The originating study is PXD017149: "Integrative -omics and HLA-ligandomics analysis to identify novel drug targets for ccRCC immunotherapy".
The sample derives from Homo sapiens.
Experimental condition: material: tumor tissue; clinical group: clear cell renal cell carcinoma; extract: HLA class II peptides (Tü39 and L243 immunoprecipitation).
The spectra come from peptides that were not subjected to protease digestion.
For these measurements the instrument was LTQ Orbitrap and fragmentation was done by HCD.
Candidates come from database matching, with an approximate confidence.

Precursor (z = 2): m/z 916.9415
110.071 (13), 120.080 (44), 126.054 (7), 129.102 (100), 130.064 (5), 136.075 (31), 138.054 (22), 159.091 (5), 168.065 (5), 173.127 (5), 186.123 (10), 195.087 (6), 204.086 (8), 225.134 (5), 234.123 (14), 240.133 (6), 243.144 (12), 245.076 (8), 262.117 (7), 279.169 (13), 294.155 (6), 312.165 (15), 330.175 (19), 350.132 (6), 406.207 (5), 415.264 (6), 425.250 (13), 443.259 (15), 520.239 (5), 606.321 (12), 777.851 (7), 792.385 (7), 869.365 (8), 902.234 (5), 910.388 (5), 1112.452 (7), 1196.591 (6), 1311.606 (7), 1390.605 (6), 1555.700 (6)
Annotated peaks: 120.080 is imm. F, 136.075 is imm. Y, 186.123 is internal GK, 225.134 is b3-H2O+, 234.123 is internal NF-CO, 243.144 is b3+, 245.076 is internal ED, 262.117 is internal NF, 279.169 is y2+, 312.165 is b4-H2O+, 330.175 is b4+, 350.132 is internal YGE, 415.264 is a5+, 425.250 is b5-H2O+, 443.259 is b5+, 520.239 is internal KFED, 606.321 is b6+, 777.851 is b14++, 792.385 is b8+, 1196.591 is b11+, 1311.606 is b12+, 1390.605 is y11+
Candidate: GGKSIYGEKFEDENFI (high, 99%)
PTMs: none; Elemental formula: C83H121N19O28; Error: +3.1 ppm; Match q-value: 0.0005; From protein: Peptidyl-prolyl cis-trans isomerase A (PPIA, P62937); Location: 74-89; Measured neutral mass: 1831.868 Da; Order taken from the database: G1-K3, G7-E8, K9-E11, E13-N14, F15-I16